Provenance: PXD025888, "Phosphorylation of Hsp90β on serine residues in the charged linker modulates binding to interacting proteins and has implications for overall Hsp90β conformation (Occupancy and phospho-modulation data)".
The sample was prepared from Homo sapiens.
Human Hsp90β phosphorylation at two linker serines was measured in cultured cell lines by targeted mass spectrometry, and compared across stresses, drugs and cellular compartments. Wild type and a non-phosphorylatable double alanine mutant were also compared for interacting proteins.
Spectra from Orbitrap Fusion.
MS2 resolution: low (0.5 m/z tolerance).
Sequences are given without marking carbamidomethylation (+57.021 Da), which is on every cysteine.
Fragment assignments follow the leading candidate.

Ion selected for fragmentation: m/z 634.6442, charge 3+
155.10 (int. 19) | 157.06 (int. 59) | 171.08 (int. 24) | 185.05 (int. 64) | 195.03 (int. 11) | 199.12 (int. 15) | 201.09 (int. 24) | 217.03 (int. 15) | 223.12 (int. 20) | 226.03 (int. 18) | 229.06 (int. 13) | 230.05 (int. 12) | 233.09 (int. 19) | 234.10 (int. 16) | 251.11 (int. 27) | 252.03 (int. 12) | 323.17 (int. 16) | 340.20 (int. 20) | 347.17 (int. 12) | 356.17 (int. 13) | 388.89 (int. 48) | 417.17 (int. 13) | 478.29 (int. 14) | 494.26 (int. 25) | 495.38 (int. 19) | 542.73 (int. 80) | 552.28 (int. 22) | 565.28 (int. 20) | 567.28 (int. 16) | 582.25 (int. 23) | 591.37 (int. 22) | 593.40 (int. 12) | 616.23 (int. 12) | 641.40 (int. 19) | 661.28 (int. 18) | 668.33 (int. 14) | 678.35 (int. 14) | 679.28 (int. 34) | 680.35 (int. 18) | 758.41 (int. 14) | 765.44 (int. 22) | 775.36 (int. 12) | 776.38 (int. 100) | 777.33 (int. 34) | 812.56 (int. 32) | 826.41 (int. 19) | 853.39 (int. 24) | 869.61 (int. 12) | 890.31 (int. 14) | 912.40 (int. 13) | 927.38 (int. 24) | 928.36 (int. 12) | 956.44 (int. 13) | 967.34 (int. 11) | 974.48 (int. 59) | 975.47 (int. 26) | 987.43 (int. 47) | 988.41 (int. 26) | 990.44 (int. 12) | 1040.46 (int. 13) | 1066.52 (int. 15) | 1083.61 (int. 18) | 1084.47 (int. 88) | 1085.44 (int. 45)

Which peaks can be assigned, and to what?
y1 +R[Label:13C(6)15N(4)] at 185.05 | y4 +PHY at 582.25 | y5 +P at 679.28 | y5++ at 340.20 | y6 +P at 776.38 | y6++ at 388.89 | y8 +PT at 974.48 | y9++ +Q at 552.28 | y15++ at 826.41 | b2 +YS at 251.11 | y4-NH3 at 565.28 | y6-H2O at 758.41 | y9-H2O++ at 542.73 | b2-H2O at 233.09 | b4-H2O at 417.17 | a2 at 223.12 | y5-H2O or b13++ at 661.28 | y5 isotope at 680.35 | y6 isotope at 777.33 | y8 isotope at 975.47

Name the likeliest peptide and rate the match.
YSPSNGPPQPTPPPHYR[Label:13C(6)15N(4)], probability 99%

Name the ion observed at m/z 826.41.
At m/z 826.41 the ion is y15++, which denotes the last 15 residues (PSNGPPQPTPPPHYR), charge 2+.

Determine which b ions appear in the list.
b2.

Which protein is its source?
Protein CBFA2T3 (CBFA2T3, O75081), residues 327 to 343.

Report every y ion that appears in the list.
y1, y4, y5, y6, y8, y9 and y15.